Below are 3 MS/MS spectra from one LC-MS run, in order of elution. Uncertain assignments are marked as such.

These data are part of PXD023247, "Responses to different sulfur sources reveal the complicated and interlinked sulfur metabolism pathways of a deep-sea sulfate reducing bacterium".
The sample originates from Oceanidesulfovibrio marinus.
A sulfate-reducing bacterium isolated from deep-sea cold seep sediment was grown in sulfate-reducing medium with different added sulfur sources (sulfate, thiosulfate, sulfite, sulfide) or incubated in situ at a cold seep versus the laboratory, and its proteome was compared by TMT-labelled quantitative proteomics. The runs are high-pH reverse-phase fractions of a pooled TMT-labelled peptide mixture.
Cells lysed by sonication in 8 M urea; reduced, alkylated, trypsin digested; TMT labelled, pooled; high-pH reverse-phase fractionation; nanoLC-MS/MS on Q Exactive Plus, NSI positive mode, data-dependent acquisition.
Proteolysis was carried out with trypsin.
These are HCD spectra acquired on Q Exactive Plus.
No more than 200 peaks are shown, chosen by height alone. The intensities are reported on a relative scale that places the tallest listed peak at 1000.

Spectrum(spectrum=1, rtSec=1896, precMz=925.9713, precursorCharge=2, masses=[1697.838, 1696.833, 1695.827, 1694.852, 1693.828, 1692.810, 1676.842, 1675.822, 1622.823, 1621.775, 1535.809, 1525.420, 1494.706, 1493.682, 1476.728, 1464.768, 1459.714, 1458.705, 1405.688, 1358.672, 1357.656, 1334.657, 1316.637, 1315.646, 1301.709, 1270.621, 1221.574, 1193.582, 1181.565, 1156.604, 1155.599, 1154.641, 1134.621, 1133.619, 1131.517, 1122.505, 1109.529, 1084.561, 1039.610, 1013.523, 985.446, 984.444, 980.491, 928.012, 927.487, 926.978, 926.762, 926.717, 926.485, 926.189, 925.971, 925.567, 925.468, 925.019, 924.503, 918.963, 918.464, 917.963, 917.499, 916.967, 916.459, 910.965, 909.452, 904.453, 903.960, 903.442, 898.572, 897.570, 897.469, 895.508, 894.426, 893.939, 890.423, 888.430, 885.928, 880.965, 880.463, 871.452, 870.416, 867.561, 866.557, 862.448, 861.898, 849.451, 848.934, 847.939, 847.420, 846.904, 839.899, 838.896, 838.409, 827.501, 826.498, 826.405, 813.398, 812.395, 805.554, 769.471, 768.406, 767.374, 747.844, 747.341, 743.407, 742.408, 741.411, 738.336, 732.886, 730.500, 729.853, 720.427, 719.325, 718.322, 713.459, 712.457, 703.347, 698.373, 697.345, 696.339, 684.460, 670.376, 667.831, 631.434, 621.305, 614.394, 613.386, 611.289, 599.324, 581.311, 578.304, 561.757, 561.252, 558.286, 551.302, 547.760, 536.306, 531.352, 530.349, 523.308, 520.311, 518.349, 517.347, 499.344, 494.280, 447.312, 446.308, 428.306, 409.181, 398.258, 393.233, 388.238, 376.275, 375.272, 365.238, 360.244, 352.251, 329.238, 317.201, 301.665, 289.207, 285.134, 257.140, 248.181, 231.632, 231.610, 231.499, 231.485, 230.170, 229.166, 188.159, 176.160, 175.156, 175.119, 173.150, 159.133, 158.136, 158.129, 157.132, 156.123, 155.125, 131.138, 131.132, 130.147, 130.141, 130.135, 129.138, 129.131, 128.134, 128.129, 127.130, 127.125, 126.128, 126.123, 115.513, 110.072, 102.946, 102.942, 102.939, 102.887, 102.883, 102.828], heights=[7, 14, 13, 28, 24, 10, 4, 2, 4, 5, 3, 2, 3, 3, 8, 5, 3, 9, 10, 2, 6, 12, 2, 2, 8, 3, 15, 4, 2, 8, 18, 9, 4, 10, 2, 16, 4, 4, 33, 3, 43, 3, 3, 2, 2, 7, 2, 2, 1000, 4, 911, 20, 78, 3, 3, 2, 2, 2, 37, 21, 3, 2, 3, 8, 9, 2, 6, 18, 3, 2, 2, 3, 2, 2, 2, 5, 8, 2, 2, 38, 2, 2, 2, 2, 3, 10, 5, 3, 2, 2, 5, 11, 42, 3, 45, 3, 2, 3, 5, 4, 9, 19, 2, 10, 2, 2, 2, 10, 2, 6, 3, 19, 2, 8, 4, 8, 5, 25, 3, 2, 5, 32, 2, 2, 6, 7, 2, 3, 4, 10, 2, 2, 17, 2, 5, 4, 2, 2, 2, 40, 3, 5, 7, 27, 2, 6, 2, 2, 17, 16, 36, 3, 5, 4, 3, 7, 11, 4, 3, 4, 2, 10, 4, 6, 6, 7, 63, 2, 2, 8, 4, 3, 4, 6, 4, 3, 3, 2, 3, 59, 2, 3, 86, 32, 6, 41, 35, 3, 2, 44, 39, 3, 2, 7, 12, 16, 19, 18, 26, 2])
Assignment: [TMT6plex]-YTSDAAAAEALC[Carbamidomethyl]K[TMT6plex] with a sodium ion in place of a proton (+21.982 Da); the site is not settled (90%)
Matched peaks: 376.275 (y1), 536.306 (y2), 720.427 (y4), 871.452 (y5), 1013.523 (y7), 1084.561 (y8), 1155.599 (y9), 578.304 (y9(2+)), 1270.621 (y10), 1357.656 (y11), 1458.705 (y12), 729.853 (y12(2+)), 393.233 (b1), 494.280 (b2), 581.311 (b3), 696.339 (b4), 767.374 (b5), 838.409 (b6), 909.452 (b7), 980.491 (b8), 1131.517 (b9), 365.238 (a1), 916.967 (parent-H2O(2+)), 925.971 (parent(2+)), 230.170 (intact tag), 126.123 (tag reporter), 126.128 (tag reporter), 127.125 (tag reporter), 127.130 (tag reporter), 128.129 (tag reporter), 128.134 (tag reporter), 129.131 (tag reporter), 129.138 (tag reporter), 130.135 (tag reporter), 130.141 (tag reporter), 130.147 (tag reporter), 131.132 (tag reporter), 131.138 (tag reporter), 697.345 (b4 M+1), 1156.604 (y9 M+1), 1459.714 (y12 M+1)

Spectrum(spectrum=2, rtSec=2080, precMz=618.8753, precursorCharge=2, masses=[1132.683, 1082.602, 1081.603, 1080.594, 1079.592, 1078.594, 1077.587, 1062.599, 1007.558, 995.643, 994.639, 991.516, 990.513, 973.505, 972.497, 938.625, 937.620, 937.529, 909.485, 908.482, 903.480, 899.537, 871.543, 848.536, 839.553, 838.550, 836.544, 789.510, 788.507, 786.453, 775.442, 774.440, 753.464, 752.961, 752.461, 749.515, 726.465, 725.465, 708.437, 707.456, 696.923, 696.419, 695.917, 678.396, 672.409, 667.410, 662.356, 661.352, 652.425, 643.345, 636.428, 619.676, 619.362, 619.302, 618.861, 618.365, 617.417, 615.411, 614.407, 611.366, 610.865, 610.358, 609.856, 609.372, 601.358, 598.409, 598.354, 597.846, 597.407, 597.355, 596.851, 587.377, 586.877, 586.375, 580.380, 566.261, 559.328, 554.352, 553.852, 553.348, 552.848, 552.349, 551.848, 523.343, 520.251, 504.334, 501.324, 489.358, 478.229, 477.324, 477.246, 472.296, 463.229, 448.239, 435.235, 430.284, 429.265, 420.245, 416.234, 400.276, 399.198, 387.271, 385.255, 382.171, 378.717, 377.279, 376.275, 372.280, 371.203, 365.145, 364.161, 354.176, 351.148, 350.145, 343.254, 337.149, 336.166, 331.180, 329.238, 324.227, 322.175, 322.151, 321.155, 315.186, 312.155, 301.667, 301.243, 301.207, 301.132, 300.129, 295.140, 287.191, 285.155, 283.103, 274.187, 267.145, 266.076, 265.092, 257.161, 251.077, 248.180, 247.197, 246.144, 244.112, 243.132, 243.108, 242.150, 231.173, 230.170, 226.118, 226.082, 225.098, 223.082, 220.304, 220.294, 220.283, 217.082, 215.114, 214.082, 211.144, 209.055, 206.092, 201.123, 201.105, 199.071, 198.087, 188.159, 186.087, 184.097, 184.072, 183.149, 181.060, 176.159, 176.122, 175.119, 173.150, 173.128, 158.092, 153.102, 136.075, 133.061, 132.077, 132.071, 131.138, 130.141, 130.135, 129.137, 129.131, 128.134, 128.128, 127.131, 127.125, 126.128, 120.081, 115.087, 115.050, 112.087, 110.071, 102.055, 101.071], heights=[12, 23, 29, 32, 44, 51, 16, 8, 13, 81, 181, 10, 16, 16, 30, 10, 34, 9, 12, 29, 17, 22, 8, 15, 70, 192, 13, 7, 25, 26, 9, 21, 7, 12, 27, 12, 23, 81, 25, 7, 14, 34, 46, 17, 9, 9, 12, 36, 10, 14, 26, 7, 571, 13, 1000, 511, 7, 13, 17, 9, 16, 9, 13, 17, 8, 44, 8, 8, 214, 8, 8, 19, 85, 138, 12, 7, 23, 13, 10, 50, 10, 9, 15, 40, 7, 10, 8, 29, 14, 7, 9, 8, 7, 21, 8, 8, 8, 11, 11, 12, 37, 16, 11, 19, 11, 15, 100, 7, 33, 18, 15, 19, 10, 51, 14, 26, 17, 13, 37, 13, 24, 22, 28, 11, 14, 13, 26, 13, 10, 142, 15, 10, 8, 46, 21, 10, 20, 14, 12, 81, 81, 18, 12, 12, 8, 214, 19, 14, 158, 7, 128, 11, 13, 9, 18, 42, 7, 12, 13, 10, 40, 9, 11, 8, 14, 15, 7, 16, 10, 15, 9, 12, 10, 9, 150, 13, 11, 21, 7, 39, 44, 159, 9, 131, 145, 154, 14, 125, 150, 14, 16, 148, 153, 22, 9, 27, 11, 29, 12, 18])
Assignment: NQGVLQPILVR (99%)
From protein: Chromosome partitioning protein ParB (DQK91_04125, A0A6P1ZJU7)
Matched peaks: 175.119 (y1), 274.187 (y2), 387.271 (y3), 597.407 (y5), 725.465 (y6), 838.550 (y7), 937.620 (y8), 994.639 (y9), 243.108 (b2), 300.129 (b3), 399.198 (b4), 158.092 (y1-NH3), 257.161 (y2-NH3), 580.380 (y5-NH3), 708.437 (y6-NH3), 225.098 (b2-H2O), 226.082 (b2-NH3), 283.103 (b3-NH3), 382.171 (b4-NH3), 215.114 (a2), 371.203 (a4), 183.149 (int PI-CO), 186.087 (int QG), 211.144 (int PI), 226.118 (int QP), 242.150 (int LQ), 285.155 (int QGV), 324.227 (int PIL), 101.071 (imm. Q), 112.087 (imm. R-NH3), 126.128 (tag reporter), 127.125 (tag reporter), 127.131 (tag reporter), 128.128 (tag reporter), 128.134 (tag reporter), 129.131 (tag reporter), 129.137 (tag reporter), 130.135 (tag reporter), 130.141 (tag reporter), 131.138 (tag reporter), 176.122 (y1 M+1), 244.112 (b2 M+1), 301.132 (b3 M+1), 598.409 (y5 M+1), 726.465 (y6 M+1), 839.553 (y7 M+1), 938.625 (y8 M+1), 995.643 (y9 M+1)

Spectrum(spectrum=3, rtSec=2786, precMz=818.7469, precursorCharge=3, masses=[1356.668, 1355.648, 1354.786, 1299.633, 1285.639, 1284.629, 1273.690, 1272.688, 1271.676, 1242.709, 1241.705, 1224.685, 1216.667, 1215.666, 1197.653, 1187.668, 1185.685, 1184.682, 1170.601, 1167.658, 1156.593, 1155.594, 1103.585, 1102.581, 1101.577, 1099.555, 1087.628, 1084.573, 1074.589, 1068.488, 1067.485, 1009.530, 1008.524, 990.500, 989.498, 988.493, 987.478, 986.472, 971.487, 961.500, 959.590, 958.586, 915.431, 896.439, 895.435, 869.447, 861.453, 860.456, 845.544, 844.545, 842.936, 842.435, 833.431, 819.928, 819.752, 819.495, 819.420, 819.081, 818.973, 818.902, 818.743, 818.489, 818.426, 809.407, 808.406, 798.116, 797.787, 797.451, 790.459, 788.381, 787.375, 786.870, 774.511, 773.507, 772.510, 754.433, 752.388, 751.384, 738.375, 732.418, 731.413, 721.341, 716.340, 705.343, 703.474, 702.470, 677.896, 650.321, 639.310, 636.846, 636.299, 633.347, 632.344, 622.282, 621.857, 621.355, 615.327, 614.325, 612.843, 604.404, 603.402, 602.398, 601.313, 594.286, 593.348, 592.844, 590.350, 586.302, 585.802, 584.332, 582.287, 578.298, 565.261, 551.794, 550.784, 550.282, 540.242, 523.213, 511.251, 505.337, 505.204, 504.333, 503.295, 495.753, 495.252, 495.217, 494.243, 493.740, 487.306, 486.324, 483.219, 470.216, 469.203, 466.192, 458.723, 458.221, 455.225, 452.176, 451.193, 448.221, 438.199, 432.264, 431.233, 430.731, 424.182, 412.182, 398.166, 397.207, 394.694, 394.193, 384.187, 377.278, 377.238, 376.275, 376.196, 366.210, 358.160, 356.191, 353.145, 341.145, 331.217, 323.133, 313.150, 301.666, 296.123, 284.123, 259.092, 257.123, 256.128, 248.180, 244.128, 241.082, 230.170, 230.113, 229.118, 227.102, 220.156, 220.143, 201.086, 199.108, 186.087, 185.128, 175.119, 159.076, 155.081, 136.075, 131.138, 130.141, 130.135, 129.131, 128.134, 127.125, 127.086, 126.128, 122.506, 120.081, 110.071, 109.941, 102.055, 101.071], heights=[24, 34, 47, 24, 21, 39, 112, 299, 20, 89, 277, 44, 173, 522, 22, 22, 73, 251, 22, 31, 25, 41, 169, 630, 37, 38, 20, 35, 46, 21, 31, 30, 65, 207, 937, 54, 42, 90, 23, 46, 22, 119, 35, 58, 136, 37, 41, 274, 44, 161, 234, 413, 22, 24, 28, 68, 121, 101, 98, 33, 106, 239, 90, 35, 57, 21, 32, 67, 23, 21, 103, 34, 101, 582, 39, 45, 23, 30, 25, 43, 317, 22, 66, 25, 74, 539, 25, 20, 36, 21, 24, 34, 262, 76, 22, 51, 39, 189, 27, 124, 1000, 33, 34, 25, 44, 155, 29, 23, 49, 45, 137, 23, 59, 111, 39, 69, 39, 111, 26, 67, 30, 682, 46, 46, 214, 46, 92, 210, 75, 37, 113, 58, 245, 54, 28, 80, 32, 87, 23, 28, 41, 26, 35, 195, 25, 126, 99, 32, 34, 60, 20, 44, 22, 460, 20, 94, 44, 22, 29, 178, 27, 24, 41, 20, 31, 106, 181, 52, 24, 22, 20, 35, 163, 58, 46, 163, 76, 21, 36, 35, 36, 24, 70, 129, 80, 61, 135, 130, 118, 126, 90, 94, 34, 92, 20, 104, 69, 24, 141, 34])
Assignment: [TMT6plex]-QNEN[Deamidated]AQALAEFLSGHPNVER (80%); else [TMT6plex]-QN[Deamidated]ENAQALAEFLSGHPNVER (5%)
The doubt is over which residue is modified.
Matched peaks for the first candidate: 175.119 (y1), 614.325 (y5), 751.384 (y6), 376.196 (y6(2+)), 808.406 (y7), 895.435 (y8), 448.221 (y8(2+)), 1008.524 (y9), 1155.594 (y10), 578.298 (y10(2+)), 1284.629 (y11), 601.313 (b3), 716.340 (b4), 787.375 (b5), 915.431 (b6), 986.472 (b7), 1099.555 (b8), 1170.601 (b9), 1299.633 (b10), 818.743 (parent(3+)), 101.071 (imm. Q), 102.055 (imm. E), 110.071 (imm. H), 120.081 (imm. F), 230.170 (intact tag), 126.128 (tag reporter), 127.125 (tag reporter), 128.134 (tag reporter), 129.131 (tag reporter), 130.135 (tag reporter), 130.141 (tag reporter), 131.138 (tag reporter), 615.327 (y5 M+1), 752.388 (y6 M+1), 788.381 (b5 M+1), 809.407 (y7 M+1), 819.081 (parent(3+) M+1), 819.420 (parent(3+) M+2), 819.752 (parent(3+) M+3), 896.439 (y8 M+1), 987.478 (b7 M+1), 1009.530 (y9 M+1), 1156.593 (y10 M+1), 1285.639 (y11 M+1)